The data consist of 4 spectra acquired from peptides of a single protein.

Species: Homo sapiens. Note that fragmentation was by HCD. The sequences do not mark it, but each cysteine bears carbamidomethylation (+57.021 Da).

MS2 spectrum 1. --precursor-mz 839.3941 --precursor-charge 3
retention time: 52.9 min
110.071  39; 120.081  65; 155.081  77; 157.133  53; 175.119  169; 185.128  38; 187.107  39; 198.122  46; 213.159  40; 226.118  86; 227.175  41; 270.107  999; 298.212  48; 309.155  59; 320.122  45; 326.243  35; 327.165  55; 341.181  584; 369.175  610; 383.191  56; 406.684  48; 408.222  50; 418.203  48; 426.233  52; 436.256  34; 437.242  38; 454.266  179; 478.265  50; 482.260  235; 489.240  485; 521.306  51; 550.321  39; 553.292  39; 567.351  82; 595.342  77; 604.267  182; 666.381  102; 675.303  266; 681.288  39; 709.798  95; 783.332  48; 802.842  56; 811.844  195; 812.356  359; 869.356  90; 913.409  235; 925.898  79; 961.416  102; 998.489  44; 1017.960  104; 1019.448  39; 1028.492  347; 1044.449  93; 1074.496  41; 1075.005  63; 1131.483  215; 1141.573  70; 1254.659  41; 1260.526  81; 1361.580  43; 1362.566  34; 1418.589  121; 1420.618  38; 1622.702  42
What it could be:
- PGDVILAIDGFGTESMTHADAQDR - 99%
Peak assignments:
110.071  39 = imm(H); 120.081  65 = imm(F); 155.081  77 = b2; 157.133  53 = internal-LA-CO; 175.119  169 = y1; 185.128  38 = internal-LA; 187.107  39 = unknown; 198.122  46 = unknown; 213.159  40 = internal-VI; 226.118  86 = unknown; 227.175  41 = internal-IL; 270.107  999 = b3; 298.212  48 = internal-ILA; 309.155  59 = unknown; 320.122  45 = internal-DGF; 326.243  35 = internal-VIL; 327.165  55 = unknown; 341.181  584 = a4; 369.175  610 = b4; 383.191  56 = unknown; 406.684  48 = y7^2+; 408.222  50 = unknown; 418.203  48 = y3; 426.233  52 = unknown; 436.256  34 = unknown; 437.242  38 = unknown; 454.266  179 = a5; 478.265  50 = unknown; 482.260  235 = b5; 489.240  485 = y4; 521.306  51 = unknown; 550.321  39 = unknown; 553.292  39 = unknown; 567.351  82 = a6; 595.342  77 = b6; 604.267  182 = y5; 666.381  102 = b7; 675.303  266 = y6; 681.288  39 = y12^2+; 709.798  95 = y13^2+; 783.332  48 = y14^2+; 802.842  56 = y15-H2O^2+; 811.844  195 = y15^2+; 812.356  359 = y7; 869.356  90 = y16^2+; 913.409  235 = y8; 925.898  79 = y17^2+; 961.416  102 = y18^2+; 998.489  44 = unknown; 1017.960  104 = y19^2+; 1019.448  39 = unknown; 1028.492  347 = unknown; 1044.449  93 = y9; 1074.496  41 = y20^2+; 1075.005  63 = y20^2+ 13C; 1131.483  215 = y10; 1141.573  70 = unknown; 1254.659  41 = unknown; 1260.526  81 = y11; 1361.580  43 = y12; 1362.566  34 = unknown; 1418.589  121 = y13; 1420.618  38 = unknown; 1622.702  42 = unknown

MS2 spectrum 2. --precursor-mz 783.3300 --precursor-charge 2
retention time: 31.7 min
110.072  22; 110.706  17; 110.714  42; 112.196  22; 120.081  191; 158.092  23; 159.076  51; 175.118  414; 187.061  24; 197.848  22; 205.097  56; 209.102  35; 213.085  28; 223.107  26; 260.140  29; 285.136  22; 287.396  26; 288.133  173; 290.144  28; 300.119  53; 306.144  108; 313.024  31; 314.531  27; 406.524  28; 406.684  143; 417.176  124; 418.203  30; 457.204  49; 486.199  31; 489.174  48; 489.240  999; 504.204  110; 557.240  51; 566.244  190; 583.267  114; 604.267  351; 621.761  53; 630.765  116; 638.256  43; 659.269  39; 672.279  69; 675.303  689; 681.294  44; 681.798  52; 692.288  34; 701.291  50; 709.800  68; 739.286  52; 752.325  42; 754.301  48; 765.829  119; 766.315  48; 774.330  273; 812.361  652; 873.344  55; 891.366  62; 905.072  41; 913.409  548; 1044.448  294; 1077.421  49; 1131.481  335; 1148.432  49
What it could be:
- FGTESMTHADAQDR - 99%
Peak assignments:
110.072  22 = imm(H); 110.706  17 = unknown; 110.714  42 = unknown; 112.196  22 = unknown; 120.081  191 = imm(F); 158.092  23 = y1-NH3; 159.076  51 = internal-GT; 175.118  414 = y1; 187.061  24 = unknown; 197.848  22 = unknown; 205.097  56 = b2; 209.102  35 = internal-HA; 213.085  28 = unknown; 223.107  26 = unknown; 260.140  29 = unknown; 285.136  22 = unknown; 287.396  26 = unknown; 288.133  173 = b3-H2O; 290.144  28 = y2; 300.119  53 = unknown; 306.144  108 = b3; 313.024  31 = unknown; 314.531  27 = unknown; 406.524  28 = unknown; 406.684  143 = y7^2+; 417.176  124 = b4-H2O; 418.203  30 = y3; 457.204  49 = y8^2+; 486.199  31 = unknown; 489.174  48 = unknown; 489.240  999 = y4; 504.204  110 = b5-H2O; 557.240  51 = y10-H2O^2+; 566.244  190 = y10^2+; 583.267  114 = unknown; 604.267  351 = y5; 621.761  53 = y11-H2O^2+; 630.765  116 = y11^2+; 638.256  43 = unknown; 659.269  39 = unknown; 672.279  69 = y12-H2O^2+; 675.303  689 = y6; 681.294  44 = y12^2+; 681.798  52 = y12^2+ 13C; 692.288  34 = unknown; 701.291  50 = y13-NH3^2+; 709.800  68 = y13^2+; 739.286  52 = unknown; 752.325  42 = unknown; 754.301  48 = b7; 765.829  119 = unknown; 766.315  48 = unknown; 774.330  273 = prec-H2O^2+; 812.361  652 = y7; 873.344  55 = unknown; 891.366  62 = b8; 905.072  41 = unknown; 913.409  548 = y8; 1044.448  294 = y9; 1077.421  49 = b10; 1131.481  335 = y10; 1148.432  49 = unknown

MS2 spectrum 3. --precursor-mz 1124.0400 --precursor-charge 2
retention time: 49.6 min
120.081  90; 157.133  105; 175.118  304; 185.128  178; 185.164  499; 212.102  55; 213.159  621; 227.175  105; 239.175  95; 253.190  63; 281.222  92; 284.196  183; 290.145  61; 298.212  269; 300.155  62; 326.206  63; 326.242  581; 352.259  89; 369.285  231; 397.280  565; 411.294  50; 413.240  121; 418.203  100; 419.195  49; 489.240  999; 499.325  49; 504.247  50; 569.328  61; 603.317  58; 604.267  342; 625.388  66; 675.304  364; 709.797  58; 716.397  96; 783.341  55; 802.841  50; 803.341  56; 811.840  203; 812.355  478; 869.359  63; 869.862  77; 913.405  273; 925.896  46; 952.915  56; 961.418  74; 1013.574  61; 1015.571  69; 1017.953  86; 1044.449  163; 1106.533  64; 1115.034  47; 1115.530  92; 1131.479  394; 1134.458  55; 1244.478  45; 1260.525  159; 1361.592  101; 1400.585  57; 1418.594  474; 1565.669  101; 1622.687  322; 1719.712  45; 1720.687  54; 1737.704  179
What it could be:
- VILAIDGFGTESMTHADAQDR - 99%
Peak assignments:
120.081  90 = imm(F); 157.133  105 = internal-LA-CO; 175.118  304 = y1; 185.128  178 = internal-LA; 185.164  499 = a2; 212.102  55 = unknown; 213.159  621 = b2; 227.175  105 = internal-IL; 239.175  95 = unknown; 253.190  63 = unknown; 281.222  92 = unknown; 284.196  183 = unknown; 290.145  61 = y2; 298.212  269 = internal-ILA; 300.155  62 = internal-AID; 326.206  63 = unknown; 326.242  581 = b3; 352.259  89 = unknown; 369.285  231 = a4; 397.280  565 = b4; 411.294  50 = internal-ILAI; 413.240  121 = internal-LAID; 418.203  100 = y3; 419.195  49 = unknown; 489.240  999 = y4; 499.325  49 = unknown; 504.247  50 = unknown; 569.328  61 = unknown; 603.317  58 = unknown; 604.267  342 = y5; 625.388  66 = b6; 675.304  364 = y6; 709.797  58 = y13^2+; 716.397  96 = unknown; 783.341  55 = y14^2+; 802.841  50 = y15-H2O^2+; 803.341  56 = y15-H2O^2+ 13C; 811.840  203 = y15^2+; 812.355  478 = y7; 869.359  63 = y16^2+; 869.862  77 = y16^2+ 13C; 913.405  273 = y8; 925.896  46 = y17^2+; 952.915  56 = y18-NH3^2+; 961.418  74 = y18^2+; 1013.574  61 = unknown; 1015.571  69 = unknown; 1017.953  86 = y19^2+; 1044.449  163 = y9; 1106.533  64 = unknown; 1115.034  47 = prec-H2O^2+; 1115.530  92 = prec-NH3^2+; 1131.479  394 = y10; 1134.458  55 = unknown; 1244.478  45 = unknown; 1260.525  159 = y11; 1361.592  101 = unknown; 1400.585  57 = y13-H2O; 1418.594  474 = y13; 1565.669  101 = y14; 1622.687  322 = y15; 1719.712  45 = y16-H2O; 1720.687  54 = y16-NH3; 1737.704  179 = y16

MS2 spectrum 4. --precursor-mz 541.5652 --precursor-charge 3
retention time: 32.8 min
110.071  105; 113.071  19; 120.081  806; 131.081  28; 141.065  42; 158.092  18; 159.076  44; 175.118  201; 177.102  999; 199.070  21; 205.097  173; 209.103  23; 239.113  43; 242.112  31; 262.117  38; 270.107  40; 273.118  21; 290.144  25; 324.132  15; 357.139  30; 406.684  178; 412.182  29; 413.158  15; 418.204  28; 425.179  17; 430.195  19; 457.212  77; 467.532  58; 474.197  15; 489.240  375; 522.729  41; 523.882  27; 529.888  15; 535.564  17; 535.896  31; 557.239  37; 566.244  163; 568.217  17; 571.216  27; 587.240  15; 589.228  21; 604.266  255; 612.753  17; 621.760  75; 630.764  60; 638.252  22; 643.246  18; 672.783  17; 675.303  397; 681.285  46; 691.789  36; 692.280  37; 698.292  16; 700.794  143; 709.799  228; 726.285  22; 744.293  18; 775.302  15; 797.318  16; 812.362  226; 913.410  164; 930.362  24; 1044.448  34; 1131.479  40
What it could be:
- GFGTESMTHADAQDR - 99%
Peak assignments:
110.071  105 = imm(H); 113.071  19 = unknown; 120.081  806 = imm(F); 131.081  28 = internal-GT-CO; 141.065  42 = internal-GT-H2O; 158.092  18 = y1-NH3; 159.076  44 = internal-GT; 175.118  201 = y1; 177.102  999 = a2; 199.070  21 = unknown; 205.097  173 = b2; 209.103  23 = internal-HA; 239.113  43 = internal-TH; 242.112  31 = unknown; 262.117  38 = b3; 270.107  40 = unknown; 273.118  21 = y2-NH3; 290.144  25 = y2; 324.132  15 = internal-HAD; 357.139  30 = unknown; 406.684  178 = y7^2+; 412.182  29 = unknown; 413.158  15 = unknown; 418.204  28 = y3; 425.179  17 = internal-THAD; 430.195  19 = unknown; 457.212  77 = y8^2+; 467.532  58 = unknown; 474.197  15 = b5-H2O; 489.240  375 = y4; 522.729  41 = y9^2+; 523.882  27 = unknown; 529.888  15 = unknown; 535.564  17 = prec-H2O^3+; 535.896  31 = prec-H2O^3+ 13C; 557.239  37 = y10-H2O^2+; 566.244  163 = y10^2+; 568.217  17 = unknown; 571.216  27 = unknown; 587.240  15 = y5-NH3; 589.228  21 = unknown; 604.266  255 = y5; 612.753  17 = unknown; 621.760  75 = y11-H2O^2+; 630.764  60 = y11^2+; 638.252  22 = unknown; 643.246  18 = unknown; 672.783  17 = unknown; 675.303  397 = y6; 681.285  46 = y12^2+; 691.789  36 = unknown; 692.280  37 = unknown; 698.292  16 = unknown; 700.794  143 = y13-H2O^2+; 709.799  228 = y13^2+; 726.285  22 = unknown; 744.293  18 = unknown; 775.302  15 = unknown; 797.318  16 = unknown; 812.362  226 = y7; 913.410  164 = y8; 930.362  24 = unknown; 1044.448  34 = y9; 1131.479  40 = y10

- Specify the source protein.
  PDZ and LIM domain protein 3 (PDLIM3, Q53GG5).

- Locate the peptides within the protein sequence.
  PGDVILAIDGFGTESMTHADAQDR (45-68), VILAIDGFGTESMTHADAQDR (48-68), GFGTESMTHADAQDR (54-68), FGTESMTHADAQDR (55-68).

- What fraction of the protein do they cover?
  7% (24 of 364 residues).